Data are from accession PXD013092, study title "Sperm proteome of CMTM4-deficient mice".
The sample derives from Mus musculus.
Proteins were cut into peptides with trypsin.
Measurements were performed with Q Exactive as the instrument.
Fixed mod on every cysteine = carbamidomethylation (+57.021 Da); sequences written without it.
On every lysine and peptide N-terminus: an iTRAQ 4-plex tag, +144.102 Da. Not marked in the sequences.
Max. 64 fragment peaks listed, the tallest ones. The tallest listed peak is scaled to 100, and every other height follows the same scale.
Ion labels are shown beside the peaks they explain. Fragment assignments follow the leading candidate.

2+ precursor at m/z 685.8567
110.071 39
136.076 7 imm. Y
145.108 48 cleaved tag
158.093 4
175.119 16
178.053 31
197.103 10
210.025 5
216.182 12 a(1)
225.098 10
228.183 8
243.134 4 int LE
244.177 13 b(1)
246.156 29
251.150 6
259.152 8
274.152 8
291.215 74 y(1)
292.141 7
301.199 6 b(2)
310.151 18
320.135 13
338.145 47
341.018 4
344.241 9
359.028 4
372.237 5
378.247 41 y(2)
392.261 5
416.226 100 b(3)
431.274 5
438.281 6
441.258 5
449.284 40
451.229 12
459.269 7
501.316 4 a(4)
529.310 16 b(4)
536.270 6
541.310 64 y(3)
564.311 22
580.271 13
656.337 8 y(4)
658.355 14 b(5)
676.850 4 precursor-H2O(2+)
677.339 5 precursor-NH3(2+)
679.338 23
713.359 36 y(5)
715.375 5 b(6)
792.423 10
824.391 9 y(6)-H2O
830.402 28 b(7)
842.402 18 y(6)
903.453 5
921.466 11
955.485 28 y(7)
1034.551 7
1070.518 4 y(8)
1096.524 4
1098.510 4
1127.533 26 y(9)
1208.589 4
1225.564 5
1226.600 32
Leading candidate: VGDLEGDYSK
Probability correct: 0.99
Modifications: only the fixed ones
Monoisotopic mass: 1369.6969 Da
Matched intensity: 53%
Bond coverage: 9 of 9
Source protein: A-kinase anchor protein 4 (Akap4, Q60662)
Organism: Mus musculus
Neutral mass: 1369.699 Da